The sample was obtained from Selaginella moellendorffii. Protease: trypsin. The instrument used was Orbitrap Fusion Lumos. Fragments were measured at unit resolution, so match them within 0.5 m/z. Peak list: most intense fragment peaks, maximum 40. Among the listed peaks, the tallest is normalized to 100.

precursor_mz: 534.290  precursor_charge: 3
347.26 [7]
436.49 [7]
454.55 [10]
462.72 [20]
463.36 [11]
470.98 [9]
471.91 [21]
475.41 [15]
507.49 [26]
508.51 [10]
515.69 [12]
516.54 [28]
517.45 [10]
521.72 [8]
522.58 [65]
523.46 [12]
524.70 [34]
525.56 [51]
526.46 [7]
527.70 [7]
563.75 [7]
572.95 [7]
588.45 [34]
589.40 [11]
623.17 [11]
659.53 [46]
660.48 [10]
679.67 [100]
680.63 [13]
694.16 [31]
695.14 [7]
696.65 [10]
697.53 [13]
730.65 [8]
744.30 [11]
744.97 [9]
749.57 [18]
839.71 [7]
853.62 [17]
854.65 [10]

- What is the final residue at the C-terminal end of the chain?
  K, lysine.

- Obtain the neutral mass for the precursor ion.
  Neutral mass: 1599.848 Da; formula: (m/z − 1.00728) × 3.

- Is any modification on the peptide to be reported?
  No, none to report.

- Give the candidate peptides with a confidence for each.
  - NELKPDSSAAIQSLK (confidence 99%)

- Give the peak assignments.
  y(3)+: 347.26
y(4)+: 475.41
y(5)+: 588.45
y(6)+: 659.53
y(7)+: 730.65
y(12)++: 623.17
y(13)++: 679.67
y(14)++: 744.30
b(6)+: 697.53
b(8)++: 436.49
b(9)++: 471.91
b(10)++: 507.49
b(11)++: 563.75
y(5)+ iso1: 589.40
y(6)+ iso1: 660.48